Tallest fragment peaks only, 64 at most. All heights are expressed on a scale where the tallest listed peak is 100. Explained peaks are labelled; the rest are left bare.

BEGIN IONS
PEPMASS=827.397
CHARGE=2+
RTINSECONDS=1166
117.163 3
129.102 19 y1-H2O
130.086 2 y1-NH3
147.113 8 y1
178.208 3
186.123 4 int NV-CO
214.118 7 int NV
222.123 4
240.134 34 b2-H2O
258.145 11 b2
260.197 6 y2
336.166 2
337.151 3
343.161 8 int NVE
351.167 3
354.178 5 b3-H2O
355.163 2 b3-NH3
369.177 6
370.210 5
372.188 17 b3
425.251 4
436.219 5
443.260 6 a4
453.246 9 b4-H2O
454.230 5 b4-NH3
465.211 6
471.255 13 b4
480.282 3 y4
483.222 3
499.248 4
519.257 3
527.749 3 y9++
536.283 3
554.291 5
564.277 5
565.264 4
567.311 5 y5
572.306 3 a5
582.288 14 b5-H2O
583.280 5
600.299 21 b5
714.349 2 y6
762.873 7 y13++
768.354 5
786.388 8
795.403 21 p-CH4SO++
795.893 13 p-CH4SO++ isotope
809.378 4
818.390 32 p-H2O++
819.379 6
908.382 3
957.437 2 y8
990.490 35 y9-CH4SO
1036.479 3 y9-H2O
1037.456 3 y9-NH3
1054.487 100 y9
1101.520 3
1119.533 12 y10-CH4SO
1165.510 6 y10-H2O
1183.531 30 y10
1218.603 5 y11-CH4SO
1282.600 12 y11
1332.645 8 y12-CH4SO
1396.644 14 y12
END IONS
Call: EKNVEPENM(ox)SGYIK (confidence 99%)
Mods: oxidation on M9; Calculated mass: 1652.7716 Da; Explained intensity: 83%; Backbone bonds with an ion: 11 of 13; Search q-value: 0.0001; Neutral mass: 1652.779 Da; Order taken from the database: E7-N8, G11-Y12

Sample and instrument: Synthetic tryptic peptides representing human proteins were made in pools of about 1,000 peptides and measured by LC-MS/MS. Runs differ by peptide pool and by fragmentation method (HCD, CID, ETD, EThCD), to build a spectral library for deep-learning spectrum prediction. Sample details: run type: standard; material: synthetic tryptic peptide pool. MS instrument: Orbitrap Fusion ETD | fragmentation: HCD. Origin: chemical peptide synthesis.